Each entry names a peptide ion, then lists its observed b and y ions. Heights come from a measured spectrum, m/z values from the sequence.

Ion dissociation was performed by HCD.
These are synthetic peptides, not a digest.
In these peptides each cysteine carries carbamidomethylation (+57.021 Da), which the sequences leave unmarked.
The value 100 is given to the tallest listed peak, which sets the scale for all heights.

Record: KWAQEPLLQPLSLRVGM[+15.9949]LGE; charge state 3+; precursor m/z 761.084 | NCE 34
[148.060, 51] [y1]
[158.094, 1] [b2++]
[205.082, 42] [y2]
[315.182, 6] [b2]
[318.166, 17] [y3]
[322.164, 10] [b5++]
[370.690, 33] [b6++]
[427.232, 9] [b7++]
[465.201, 3] [y4]
[483.774, 6] [b8++]
[514.277, 12] [b4]
[522.223, 2] [y5]
[547.803, 6] [b9++]
[594.326, 36] [y11++]
[596.330, 5] [b10++]
[621.291, 5] [y6]
[643.320, 72] [b5]
[740.373, 9] [b6]
[777.392, 14] [y7]
[830.980, 8] [b14++]
[853.457, 100] [b7]
[890.476, 13] [y8]
[909.025, 2] [b16++]
[948.517, 5] [y17++]
[966.541, 46] [b8]
[977.508, 47] [y9]
[982.543, 7] [b17++]
[1039.085, 2] [b18++]
[1067.596, 3] [b19++]
[1090.593, 14] [y10]
[1094.599, 28] [b9]
[1187.645, 85] [y11]
[1315.704, 2] [y12]

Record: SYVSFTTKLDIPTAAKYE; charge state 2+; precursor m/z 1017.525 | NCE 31
[148.060, 1] [y1]
[251.103, 100] [b2]
[311.124, 24] [y2]
[350.171, 33] [b3]
[437.203, 17] [b4]
[439.219, 64] [y3]
[510.256, 25] [y4]
[571.790, 3] [b10++]
[581.293, 10] [y5]
[584.271, 3] [b5]
[675.369, 2] [y12++]
[685.319, 10] [b6]
[725.893, 3] [y13++]
[779.393, 81] [y7]
[786.367, 4] [b7]
[798.419, 2] [b15++]
[799.427, 2] [y14++]
[842.943, 6] [y15++]
[892.477, 31] [y8]
[914.462, 4] [b8]
[943.999, 17] [b17++]
[974.009, 2] [y17++]
[1007.504, 11] [y9]
[1027.546, 18] [b9]
[1120.589, 15] [y10]
[1142.573, 54] [b10]
[1248.683, 10] [y11]
[1255.657, 48] [b11]
[1349.731, 13] [y12]
[1450.779, 16] [y13]
[1453.757, 4] [b13]
[1524.794, 7] [b14]
[1595.832, 13] [b15]
[1597.847, 10] [y14]
[1684.879, 12] [y15]
[1783.948, 2] [y16]

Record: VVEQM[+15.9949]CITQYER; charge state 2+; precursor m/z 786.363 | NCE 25
[175.119, 20] [y1]
[199.144, 44] [b2]
[304.162, 24] [y2]
[328.187, 13] [b3]
[456.245, 11] [b4]
[467.225, 49] [y3]
[485.227, 2] [y7++]
[558.744, 13] [y8++]
[595.283, 35] [y4]
[603.281, 14] [b5]
[622.774, 38] [y9++]
[687.295, 43] [y10++]
[696.331, 100] [y5]
[736.829, 17] [y11++]
[763.311, 6] [b6]
[809.415, 23] [y6]
[876.395, 11] [b7]
[969.446, 48] [y7]
[977.443, 4] [b8]
[1105.502, 5] [b9]
[1116.481, 35] [y8]
[1244.540, 18] [y9]
[1268.565, 3] [b10]
[1373.582, 29] [y10]
[1397.608, 3] [b11]
[1472.651, 1] [y11]